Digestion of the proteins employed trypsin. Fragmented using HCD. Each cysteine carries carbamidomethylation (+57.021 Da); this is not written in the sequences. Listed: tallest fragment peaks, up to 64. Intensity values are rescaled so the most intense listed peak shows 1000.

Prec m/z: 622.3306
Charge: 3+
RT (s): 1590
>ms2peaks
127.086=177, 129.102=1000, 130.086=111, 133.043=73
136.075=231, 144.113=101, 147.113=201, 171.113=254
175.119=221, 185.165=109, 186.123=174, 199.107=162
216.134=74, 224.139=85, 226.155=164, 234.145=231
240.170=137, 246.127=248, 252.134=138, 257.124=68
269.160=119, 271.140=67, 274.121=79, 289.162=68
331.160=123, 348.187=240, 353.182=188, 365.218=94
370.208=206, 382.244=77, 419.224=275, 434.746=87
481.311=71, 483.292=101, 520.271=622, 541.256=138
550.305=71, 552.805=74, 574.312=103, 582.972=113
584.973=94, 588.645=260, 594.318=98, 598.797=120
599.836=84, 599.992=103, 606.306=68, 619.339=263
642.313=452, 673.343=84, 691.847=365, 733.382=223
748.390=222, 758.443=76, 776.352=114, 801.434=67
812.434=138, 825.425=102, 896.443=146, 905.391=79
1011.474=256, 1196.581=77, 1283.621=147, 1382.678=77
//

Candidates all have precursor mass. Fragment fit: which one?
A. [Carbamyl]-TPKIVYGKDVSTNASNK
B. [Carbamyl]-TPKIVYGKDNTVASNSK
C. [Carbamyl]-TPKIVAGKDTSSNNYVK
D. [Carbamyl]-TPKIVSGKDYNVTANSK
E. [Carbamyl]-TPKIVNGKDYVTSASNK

The answer is [Carbamyl]-TPKIVSGKDYNVTANSK, option D. Count the b and y ions that match: 11 for A, 11 for B, 9 for C, 19 for D and 11 for E.

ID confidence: 0.98
Ions assigned: 129.102 = y1-H2O; 130.086 = y1-NH3; 136.075 = imm Y; 147.113 = y1; 186.123 = int(GK); 216.134 = y2-H2O; 226.155 = int(PK); 234.145 = y2; 331.160 = y3-NH3; 348.187 = y3; 353.182 = b3-NH3; 370.208 = b3; 419.224 = y4; 483.292 = b4; 520.271 = y5; 574.312 = y16^3; 598.797 = y11^2; 619.339 = y6; 642.313 = y12^2; 691.847 = y13^2; 733.382 = y7; 748.390 = y14^2; 812.434 = y15^2; 896.443 = y8; 1011.474 = y9; 1196.581 = y11; 1283.621 = y12; 1382.678 = y13